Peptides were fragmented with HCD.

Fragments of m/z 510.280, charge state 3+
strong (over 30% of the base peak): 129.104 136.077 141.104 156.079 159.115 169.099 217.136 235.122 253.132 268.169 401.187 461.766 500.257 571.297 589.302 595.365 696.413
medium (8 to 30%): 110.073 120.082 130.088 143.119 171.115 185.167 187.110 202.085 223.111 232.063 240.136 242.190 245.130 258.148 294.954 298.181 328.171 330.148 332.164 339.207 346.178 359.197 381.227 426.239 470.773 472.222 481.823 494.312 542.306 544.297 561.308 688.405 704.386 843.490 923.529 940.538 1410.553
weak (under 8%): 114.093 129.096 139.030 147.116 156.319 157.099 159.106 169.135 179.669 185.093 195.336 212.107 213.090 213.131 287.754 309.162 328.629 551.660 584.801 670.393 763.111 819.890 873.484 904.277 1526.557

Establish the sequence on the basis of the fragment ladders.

Neutral mass 1527.818 Da (precursor m/z 510.280, 3+).

Starting from water plus a proton (19.018), the y series reads from the C-terminus:
y1 156.079: +137.061 = H
y2 253.132: +97.053 = P
y3 381.227: +128.095 = K
y4 494.312: +113.085 = L/I
y5 595.365: +101.053 = T
y6 696.413: +101.048 = T
y7 843.490: +147.077 = F
y8 940.538: +97.048 = P
Subtracting the last y ion from MH+: 588.29 = an unassigned stretch

In the b series, reading runs from the N-terminus and begins at a proton (1.007):
b2 169.099: +168.092 = possibly A + P (order not shown)
b3 268.169: +99.070 = V
b4 339.207: +71.038 = A
b5 426.239: +87.032 = S
b6 589.302: +163.063 = Y

That gives [168.092 Da]VASYPFTTLKPH; these steps do not settle the rest. Any L could be I.

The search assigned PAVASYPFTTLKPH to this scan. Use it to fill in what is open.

- PA: calculated 168.090, observed 168.092
Whole peptide: calculated 1527.809 Da, measured 1527.818.

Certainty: 0.99
Identified fragments: y1 (156.079); y2 (253.132); y3 (381.227); y4 (494.312); y5 (595.365); y5++ (298.181); y6 (696.413); y7 (843.490); y8 (940.538); y8++ (470.773); b2 (169.099); b3 (268.169); b4 (339.207); b5 (426.239); b6 (589.302); y2-H2O (235.122); y8-H2O++ (461.766); b6-H2O (571.297); a2 (141.104); a6 (561.308); internal-AV-CO (143.119); internal-AV (171.115); internal-PF-CO (217.136); internal-VAS-H2O (240.136); internal-LK (242.190); internal-PF (245.130); internal-VAS (258.148); internal-PFT-H2O (328.171); internal-PFT (346.178); imm H (110.073); imm F (120.082); imm Y (136.077)